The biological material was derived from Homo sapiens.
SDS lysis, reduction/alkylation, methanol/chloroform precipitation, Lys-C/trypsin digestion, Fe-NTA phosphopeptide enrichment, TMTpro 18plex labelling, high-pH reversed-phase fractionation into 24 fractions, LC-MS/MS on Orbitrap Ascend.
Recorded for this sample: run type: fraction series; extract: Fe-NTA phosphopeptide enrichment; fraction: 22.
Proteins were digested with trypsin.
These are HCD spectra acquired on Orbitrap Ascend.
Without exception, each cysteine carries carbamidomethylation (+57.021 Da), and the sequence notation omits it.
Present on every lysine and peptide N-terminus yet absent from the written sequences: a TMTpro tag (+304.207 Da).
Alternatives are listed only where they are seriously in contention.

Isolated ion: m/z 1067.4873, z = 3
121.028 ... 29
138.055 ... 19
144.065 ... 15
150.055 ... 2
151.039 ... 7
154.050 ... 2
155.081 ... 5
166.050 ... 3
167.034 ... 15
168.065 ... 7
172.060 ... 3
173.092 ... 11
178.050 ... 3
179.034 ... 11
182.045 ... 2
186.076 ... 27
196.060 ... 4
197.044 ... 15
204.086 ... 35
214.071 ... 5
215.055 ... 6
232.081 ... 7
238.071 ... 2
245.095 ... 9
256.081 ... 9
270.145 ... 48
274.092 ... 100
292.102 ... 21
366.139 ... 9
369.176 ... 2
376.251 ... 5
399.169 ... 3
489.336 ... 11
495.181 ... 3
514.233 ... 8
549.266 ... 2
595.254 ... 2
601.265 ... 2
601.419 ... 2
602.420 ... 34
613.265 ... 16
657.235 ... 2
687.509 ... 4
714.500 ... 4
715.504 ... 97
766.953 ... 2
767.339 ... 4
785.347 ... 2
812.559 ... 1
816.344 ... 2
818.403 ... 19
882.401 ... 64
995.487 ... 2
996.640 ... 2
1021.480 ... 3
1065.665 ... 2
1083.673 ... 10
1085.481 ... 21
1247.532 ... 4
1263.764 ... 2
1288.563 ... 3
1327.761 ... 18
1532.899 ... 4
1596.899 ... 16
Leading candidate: ALLIPPSSPM[+15.9949]PGP plus O-linked sugar of composition HexNAc2Hex2NeuAc3 (+1603.551 Da), site not determined
Certainty: highly likely
Neutral mass: 3199.440 Da
Interpreted peaks: {"HexNAc fragment": 138.055, "HexNAc fragment": 144.065, "y2-H2O": 155.081, "HexNAc-2H2O": 168.065, "y2": 173.092, "HexNAc-H2O": 186.076, "HexNAc": 204.086, "internal-PM[+15.9949]": 245.095, "y3": 270.145, "NeuAc-H2O": 274.092, "NeuAc": 292.102, "HexHexNAc": 366.139, "internal-PPSS": 369.176, "b1": 376.251, "y4-H2O": 399.169, "b2": 489.336, "y5": 514.233, "y6": 601.265, "b3": 602.420, "internal-PPSSPM[+15.9949]": 613.265, "HexHexNAcNeuAc": 657.235, "a4": 687.509, "b4": 715.504, "y8-H2O": 767.339, "y8": 785.347, "b5": 812.559, "y9-CH4SO": 818.403, "y9": 882.401, "y10": 995.487, "b7": 996.640, "b8-H2O": 1065.665, "b8": 1083.673, "b10-CH4SO": 1263.764, "b10": 1327.761, "Y0": 1596.899}